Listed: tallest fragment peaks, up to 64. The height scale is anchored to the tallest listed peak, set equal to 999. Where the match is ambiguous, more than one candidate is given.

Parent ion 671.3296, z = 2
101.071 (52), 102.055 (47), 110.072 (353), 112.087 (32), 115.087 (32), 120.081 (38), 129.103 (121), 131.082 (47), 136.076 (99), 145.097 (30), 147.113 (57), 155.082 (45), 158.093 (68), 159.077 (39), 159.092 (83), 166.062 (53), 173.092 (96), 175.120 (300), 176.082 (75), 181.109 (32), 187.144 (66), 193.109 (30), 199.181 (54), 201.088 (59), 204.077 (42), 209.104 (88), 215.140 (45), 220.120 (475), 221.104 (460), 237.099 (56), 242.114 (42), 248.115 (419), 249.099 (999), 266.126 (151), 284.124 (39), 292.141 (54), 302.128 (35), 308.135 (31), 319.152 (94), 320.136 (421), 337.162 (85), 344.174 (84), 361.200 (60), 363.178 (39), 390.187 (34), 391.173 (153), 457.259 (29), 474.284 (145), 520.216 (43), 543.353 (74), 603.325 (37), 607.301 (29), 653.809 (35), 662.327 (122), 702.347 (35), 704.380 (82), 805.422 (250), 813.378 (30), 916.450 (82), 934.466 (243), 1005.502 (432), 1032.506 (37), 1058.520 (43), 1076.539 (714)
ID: QHAAETTELWR
Confidence: near certain
PTMs: none
Chemical formula: C58H88N18O19
Monoisotopic mass: 1340.6473 Da
Precursor error: -2.0 ppm
Explained intensity: 72%
Source protein: Cytochrome c oxidase subunit 13, mitochondrial (eat-5, V5IRD7)
Residues: 51-61
Order taken from the database: none
Fragment ions:
- y1, 175.120
- y2, 361.200
- y3, 474.284
- y4, 603.325
- y5, 704.380
- y6, 805.422
- y7, 934.466
- y8, 1005.502
- y9, 1076.539
- y10++, 607.301
- b2, 266.126
- b3, 337.162
- y1-NH3, 158.093
- y2-NH3, 344.174
- y3-NH3, 457.259
- y7-H2O, 916.450
- y9-H2O, 1058.520
- b2-H2O, 248.115
- b2-NH3, 249.099
- b3-H2O, 319.152
- b3-NH3, 320.136
- b4-H2O, 390.187
- b4-NH3, 391.173
- b5-NH3, 520.216
- a1, 101.071
- parent-H2O++, 662.327
- int(AE-CO), 173.092
- int(HA-CO), 181.109
- int(AE), 201.088
- int(HA), 209.104
- immonium E, 102.055
- immonium H, 110.072
- immonium R-NH3, 112.087
- immonium W, 159.092

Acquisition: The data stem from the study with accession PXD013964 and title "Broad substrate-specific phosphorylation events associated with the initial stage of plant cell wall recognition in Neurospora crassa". The sample originates from Neurospora crassa. Recorded for this sample: strain: FGSC 2489; genotype: wild type; medium: Vogel's salts, pre-grown on 2% sucrose; treatment: cellobiose; dose: 0.5%; time: 2 minute. Proteins were digested with trypsin. Data acquired on Q Exactive.